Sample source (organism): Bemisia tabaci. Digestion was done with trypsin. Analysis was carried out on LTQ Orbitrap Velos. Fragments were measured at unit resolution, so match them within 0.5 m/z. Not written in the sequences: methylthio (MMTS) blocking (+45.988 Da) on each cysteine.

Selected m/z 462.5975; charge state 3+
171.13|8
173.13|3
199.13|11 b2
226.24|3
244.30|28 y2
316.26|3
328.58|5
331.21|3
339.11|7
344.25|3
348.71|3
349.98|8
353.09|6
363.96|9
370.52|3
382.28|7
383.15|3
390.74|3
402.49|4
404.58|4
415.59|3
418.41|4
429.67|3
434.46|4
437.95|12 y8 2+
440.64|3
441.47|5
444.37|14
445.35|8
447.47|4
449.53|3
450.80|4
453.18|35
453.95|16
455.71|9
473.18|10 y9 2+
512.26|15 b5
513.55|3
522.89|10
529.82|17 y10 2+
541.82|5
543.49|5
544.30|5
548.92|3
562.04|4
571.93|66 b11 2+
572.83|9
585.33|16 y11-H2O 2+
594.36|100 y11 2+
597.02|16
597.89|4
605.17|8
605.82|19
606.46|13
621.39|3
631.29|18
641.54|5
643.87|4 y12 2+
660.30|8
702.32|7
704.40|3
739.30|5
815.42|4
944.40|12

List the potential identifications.
VVEIAPAPHLDPK (99%)

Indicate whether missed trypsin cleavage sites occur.
Missed sites: 0.

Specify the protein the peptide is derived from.
Pyruvate carboxylase (BEMITA_LOCUS11534, A0A7S5HG27), residues 274 to 286.

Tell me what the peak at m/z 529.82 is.
m/z 529.82, ion y10 2+, the last 10 residues (IAPAPHLDPK), charge 2+.

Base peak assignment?
It is y11 2+ at m/z 594.36: the last 11 residues (EIAPAPHLDPK), charge 2+.